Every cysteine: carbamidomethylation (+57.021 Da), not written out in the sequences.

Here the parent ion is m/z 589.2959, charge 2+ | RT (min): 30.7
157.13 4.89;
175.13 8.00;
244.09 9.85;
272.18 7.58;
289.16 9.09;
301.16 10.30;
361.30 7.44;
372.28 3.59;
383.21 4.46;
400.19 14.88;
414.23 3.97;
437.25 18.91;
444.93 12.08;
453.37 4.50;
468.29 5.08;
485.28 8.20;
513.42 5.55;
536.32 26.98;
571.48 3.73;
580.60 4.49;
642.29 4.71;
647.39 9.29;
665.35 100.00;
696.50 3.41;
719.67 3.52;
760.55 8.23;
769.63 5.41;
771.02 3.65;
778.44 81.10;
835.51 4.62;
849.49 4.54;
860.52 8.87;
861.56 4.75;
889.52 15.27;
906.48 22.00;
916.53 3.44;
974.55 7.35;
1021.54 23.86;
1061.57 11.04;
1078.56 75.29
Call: VGDQIEVFDR
Confidence: very high
Mods: none
Molecular formula: C51H80N14O18
Monoisotopic mass: 1176.5775 Da
Share of listed intensity explained: 81%
Cleavages seen: 8 of 9
Observed mass: 1176.577 Da
Order not fixed by the main ion series: F8-D9
Fragment annotation: y1 at 175.13, a3 at 244.09, a4 at 372.28, b4-17 at 383.21, b4 at 400.19, y3 at 437.25, y7-18^2 at 444.93, a5 at 485.28, b5 at 513.42, y4 at 536.32, b6 at 642.29, y5-18 at 647.39, y5 at 665.35, y6 at 778.44, a8 at 860.52, y7-17 at 889.52, y7 at 906.48, y8 at 1021.54, y9-17 at 1061.57, y9 at 1078.56

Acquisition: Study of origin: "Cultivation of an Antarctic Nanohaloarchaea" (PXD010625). Experimental condition: run type: fraction series; organism: Candidatus Nanohaloarchaeum antarcticus with Halorubrum lacusprofundi (enrichment co-culture); material: cells (whole cell protein extract); extract: SDS-PAGE gel slice, in-gel trypsin digest; fraction: gel slice 95-175 kDa. Enzyme: trypsin. MS/MS acquired on Orbitrap Fusion Lumos. Fragments were measured at unit resolution, so match them within 0.5 m/z.